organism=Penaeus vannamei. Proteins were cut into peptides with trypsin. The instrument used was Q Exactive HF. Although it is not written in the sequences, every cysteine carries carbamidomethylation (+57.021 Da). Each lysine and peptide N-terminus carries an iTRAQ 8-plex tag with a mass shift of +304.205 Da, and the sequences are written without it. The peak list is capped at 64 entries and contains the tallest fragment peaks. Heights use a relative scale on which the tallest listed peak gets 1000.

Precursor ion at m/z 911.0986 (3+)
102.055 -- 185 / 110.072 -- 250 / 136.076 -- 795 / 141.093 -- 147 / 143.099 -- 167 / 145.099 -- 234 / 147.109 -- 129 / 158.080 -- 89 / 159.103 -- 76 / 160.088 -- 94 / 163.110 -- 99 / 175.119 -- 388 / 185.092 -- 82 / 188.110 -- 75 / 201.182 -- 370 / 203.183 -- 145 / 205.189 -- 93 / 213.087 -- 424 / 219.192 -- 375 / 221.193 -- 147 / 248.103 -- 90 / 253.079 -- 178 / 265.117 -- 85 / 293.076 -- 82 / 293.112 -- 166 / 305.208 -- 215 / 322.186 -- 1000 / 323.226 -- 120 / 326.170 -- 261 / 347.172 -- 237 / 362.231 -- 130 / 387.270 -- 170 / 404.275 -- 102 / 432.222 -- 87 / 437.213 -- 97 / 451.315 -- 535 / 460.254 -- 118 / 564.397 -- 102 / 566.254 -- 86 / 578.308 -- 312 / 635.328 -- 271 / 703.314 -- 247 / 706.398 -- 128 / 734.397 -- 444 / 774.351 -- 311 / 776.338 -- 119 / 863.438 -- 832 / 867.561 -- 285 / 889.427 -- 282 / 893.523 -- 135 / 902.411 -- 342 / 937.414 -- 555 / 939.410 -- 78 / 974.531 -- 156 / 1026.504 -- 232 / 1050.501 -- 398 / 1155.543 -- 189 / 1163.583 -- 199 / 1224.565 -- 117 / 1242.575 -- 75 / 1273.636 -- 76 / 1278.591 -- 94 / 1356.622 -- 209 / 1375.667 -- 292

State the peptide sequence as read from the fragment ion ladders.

The 3+ precursor at m/z 911.0986 corresponds to a neutral mass of 2730.274 Da.

Series: y; read from: C-terminus; start: water plus a proton (19.018):
y1 175.119: +156.101 = R
y2 322.186: +147.067 = F
y3 437.213: +115.027 = D
y4 566.254: +129.041 = E
y5 703.314: +137.060 = H
y6 774.351: +71.037 = A
y7 937.414: +163.063 = Y
y8 1050.501: +113.087 = L/I
y9 1163.583: +113.082 = L/I
y11 1375.667: +212.084 = a gap (could be D + P, in either order)
Spacing between the final y ion and MH+: 1355.61 = a gap that this step does not resolve

b ladder (N-terminus first), start = proton (1.007):
b1 362.231: +361.224 = G with the terminal +304.21
b3 578.308: +216.077 = a gap (could be D + T, or E + S, in either order)
b4 635.328: +57.020 = G
b5 734.397: +99.069 = V
b6 863.438: +129.041 = E
b7 1026.504: +163.066 = Y
b8 1155.543: +129.039 = E
b9 1242.575: +87.032 = S
b10 1356.622: +114.047 = N

These steps get as far as G(216.077 Da)GVEYESN(212.084 Da)LLYAHEDFR, leaving the gaps open. Read L as L or I.

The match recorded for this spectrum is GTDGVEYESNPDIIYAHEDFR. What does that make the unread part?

- TD: calculated 216.075, observed 216.077
- PD: calculated 212.080, observed 212.084
Its calculated mass is 2730.272 Da, and the precursor gives 2730.274.

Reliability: 0.99
Explained peaks: 175.119 is y1 | 322.186 is y2 | 437.213 is y3 | 566.254 is y4 | 703.314 is y5 | 774.351 is y6 | 937.414 is y7 | 1050.501 is y8 | 1163.583 is y9 | 1375.667 is y11 | 362.231 is b1 | 578.308 is b3 | 635.328 is b4 | 734.397 is b5 | 863.438 is b6 | 1026.504 is b7 | 1155.543 is b8 | 1242.575 is b9 | 1356.622 is b10 | 1224.565 is b9-H2O | 706.398 is a5 | 185.092 is internal PD-CO | 213.087 is internal PD | 265.117 is internal EY-CO | 293.112 is internal EY | 326.170 is internal PDI | 102.055 is Imm-E | 110.072 is Imm-H | 136.076 is Imm-Y